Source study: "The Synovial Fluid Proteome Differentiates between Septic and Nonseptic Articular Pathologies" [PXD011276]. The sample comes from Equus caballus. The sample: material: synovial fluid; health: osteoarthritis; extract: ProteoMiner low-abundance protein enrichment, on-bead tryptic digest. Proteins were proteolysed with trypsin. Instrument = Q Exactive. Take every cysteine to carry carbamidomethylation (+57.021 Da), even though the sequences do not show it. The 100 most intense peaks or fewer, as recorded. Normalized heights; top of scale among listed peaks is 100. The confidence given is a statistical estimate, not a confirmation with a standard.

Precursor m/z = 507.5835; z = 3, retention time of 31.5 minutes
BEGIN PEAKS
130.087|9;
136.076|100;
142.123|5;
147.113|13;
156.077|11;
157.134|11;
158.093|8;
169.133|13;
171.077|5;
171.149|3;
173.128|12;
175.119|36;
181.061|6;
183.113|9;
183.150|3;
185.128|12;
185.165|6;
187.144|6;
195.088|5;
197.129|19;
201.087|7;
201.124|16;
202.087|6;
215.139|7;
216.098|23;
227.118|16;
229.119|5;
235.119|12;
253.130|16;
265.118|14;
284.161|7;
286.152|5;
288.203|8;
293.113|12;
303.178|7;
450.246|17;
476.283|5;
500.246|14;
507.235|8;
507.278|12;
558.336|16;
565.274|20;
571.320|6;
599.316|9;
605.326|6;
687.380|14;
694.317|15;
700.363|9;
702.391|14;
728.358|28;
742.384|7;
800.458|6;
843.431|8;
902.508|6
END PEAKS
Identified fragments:
mz,ion
158.093,y1-NH3
175.119,y1
201.124,a2
229.119,b2
286.152,y2-NH3
303.178,y2
450.246,y3
500.246,b4
565.274,y4
571.320,a5
599.316,b5
694.317,y5
700.363,a6
728.358,b6
Candidate peptides:
1. LDRDVEVEDFQR 0.99
Modifications: none
Calculated mass: 1519.7267 Da
Intensity explained: 29%
Source protein: Laminin subunit alpha-4 (LAMA4, F6ZDJ2)
Position in protein: 1384-1395
Organism: Equus caballus
Likely interfering peptide: YEALVVTHESTIR (3+, m/z 506.60): y2 288.203, b2 293.113, y4 476.283, y5 605.326, y6 742.384, y7 843.431